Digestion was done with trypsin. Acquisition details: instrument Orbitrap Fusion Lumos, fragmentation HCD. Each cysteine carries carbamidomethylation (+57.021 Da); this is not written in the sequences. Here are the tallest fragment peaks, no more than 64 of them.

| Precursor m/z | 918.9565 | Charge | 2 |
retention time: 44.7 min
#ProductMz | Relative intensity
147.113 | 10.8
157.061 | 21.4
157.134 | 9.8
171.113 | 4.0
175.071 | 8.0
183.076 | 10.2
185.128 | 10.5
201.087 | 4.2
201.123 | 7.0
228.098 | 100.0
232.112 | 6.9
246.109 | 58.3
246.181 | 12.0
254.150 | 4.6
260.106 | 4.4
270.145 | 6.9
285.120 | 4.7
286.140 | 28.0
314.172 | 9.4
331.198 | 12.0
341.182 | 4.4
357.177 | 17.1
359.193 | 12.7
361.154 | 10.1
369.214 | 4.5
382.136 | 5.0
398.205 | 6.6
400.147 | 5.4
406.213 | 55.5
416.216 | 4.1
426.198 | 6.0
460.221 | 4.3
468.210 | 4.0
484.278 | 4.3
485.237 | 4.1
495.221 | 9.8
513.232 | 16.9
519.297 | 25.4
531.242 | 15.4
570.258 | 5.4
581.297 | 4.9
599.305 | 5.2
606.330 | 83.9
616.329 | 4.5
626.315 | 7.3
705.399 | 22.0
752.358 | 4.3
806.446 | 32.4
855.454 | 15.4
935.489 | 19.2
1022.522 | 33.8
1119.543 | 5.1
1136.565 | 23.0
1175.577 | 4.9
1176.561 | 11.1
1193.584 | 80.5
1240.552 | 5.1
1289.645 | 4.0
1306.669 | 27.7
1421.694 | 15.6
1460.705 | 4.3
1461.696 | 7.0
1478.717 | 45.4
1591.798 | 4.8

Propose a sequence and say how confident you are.
SSALGDLGNSETVSLCVK
Conf.: confident, 99%
Competing matches: none found

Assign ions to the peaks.
147.113,y1
157.061,b2-H2O
157.134,internal AL-CO
171.113,internal LG
175.071,b2
185.128,internal AL
201.123,internal TV
228.098,b3-H2O
232.112,internal CV-CO
246.109,b3
246.181,y2
260.106,internal CV
286.140,internal LGD
331.198,a4
341.182,b4-H2O
357.177,internal ALGD
359.193,b4
361.154,internal SLC
398.205,b5-H2O
406.213,y3
416.216,b5
460.221,internal VSLC
513.232,b6-H2O
519.297,y4
531.242,b6
606.330,y5
626.315,b7-H2O
705.399,y6
806.446,y7
935.489,y8
1022.522,y9
1119.543,y10-NH3
1136.565,y10
1175.577,y11-H2O
1176.561,y11-NH3
1193.584,y11
1289.645,y12-NH3
1306.669,y12
1421.694,y13
1460.705,y14-H2O
1461.696,y14-NH3
1478.717,y14
1591.798,y15

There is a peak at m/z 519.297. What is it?
The ion y4 gives the peak at m/z 519.297; it corresponds to the last 4 residues (LCVK), charge 1+.

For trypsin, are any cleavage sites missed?
None were missed.